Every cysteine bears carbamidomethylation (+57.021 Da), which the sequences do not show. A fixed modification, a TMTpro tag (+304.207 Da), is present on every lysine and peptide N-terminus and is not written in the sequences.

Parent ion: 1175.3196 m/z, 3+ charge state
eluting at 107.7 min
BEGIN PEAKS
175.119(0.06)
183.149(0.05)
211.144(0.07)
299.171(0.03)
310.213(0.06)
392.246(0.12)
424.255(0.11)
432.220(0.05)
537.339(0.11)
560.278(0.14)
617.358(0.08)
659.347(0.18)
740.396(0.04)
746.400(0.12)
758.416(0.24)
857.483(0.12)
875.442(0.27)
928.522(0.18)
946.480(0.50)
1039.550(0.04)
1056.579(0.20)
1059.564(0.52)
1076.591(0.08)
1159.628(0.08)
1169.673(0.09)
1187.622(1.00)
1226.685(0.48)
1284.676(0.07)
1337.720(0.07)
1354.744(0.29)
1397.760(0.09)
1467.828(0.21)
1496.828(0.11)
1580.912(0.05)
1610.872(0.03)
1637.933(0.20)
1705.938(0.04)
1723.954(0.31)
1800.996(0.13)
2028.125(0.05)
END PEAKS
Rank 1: SPQEEALQPLVNLYGLLQGLQAVVVQQER
Chance of being right: 0.99
Competing matches: none close
Mass error: -0.0 ppm; Backbone bonds with an ion: 26 of 28; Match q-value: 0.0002; Organism: Rattus norvegicus
Annotated peaks: 175.119: y(1) | 183.149: internal PL-CO | 211.144: internal PL | 299.171: internal LQG | 310.213: internal PLV | 392.246: b(1) | 424.255: internal PLVN | 432.220: y(3) | 537.339: internal PLVNL | 560.278: y(4) | 617.358: b(3) | 659.347: y(5) | 746.400: b(4) | 758.416: y(6) | 857.483: y(7) | 875.442: b(5) | 928.522: y(8) | 946.480: b(6) | 1039.550: y(9)-NH3 | 1056.579: y(9) | 1059.564: b(7) | 1159.628: a(8) | 1169.673: y(10) | 1187.622: b(8) | 1226.685: y(11) | 1284.676: b(9) | 1337.720: y(12)-NH3 | 1354.744: y(12) | 1397.760: b(10) | 1467.828: y(13) | 1496.828: b(11) | 1580.912: y(14) | 1610.872: b(12) | 1637.933: y(15) | 1705.938: b(13)-H2O | 1723.954: b(13) | 1800.996: y(16) | 2028.125: y(18)

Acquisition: Species: Rattus norvegicus. The sample: material: hippocampus; time: aged (70 weeks old at start); tmt mix: ethanol gavage and water gavage rats; fraction: 22. The proteins were cleaved with trypsin. Data acquired on Q Exactive HF.